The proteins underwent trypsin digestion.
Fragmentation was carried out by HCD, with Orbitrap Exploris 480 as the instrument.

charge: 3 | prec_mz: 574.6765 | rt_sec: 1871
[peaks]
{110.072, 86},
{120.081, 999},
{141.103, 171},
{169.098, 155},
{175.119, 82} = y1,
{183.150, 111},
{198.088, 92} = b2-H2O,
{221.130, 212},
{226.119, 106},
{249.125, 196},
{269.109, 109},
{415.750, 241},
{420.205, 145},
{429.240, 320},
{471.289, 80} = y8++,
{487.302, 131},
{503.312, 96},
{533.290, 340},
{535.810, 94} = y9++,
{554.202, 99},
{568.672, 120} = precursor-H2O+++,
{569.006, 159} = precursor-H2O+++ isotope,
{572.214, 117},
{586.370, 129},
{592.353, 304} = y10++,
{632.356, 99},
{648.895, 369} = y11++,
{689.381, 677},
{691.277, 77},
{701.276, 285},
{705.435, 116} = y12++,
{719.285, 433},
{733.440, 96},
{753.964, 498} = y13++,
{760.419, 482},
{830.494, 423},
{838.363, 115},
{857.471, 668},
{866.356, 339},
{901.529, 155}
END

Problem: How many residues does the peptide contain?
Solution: The peptide has 15 residues.

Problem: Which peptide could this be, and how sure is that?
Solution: QSPIILEAQQVIARR
Estimated confidence: 99%
Also possible: none in contention
Another precursor seems to contribute: HMESSFFPAGVIMNR (3+, m/z 574.95): b2 at 269.11 | y3 at 420.21 | y4 at 533.29 | b5 at 572.21 | y5 at 632.36 | y6 at 689.38 | b6 at 719.29 | y7 at 760.42 | y8 at 857.47 | b7 at 866.36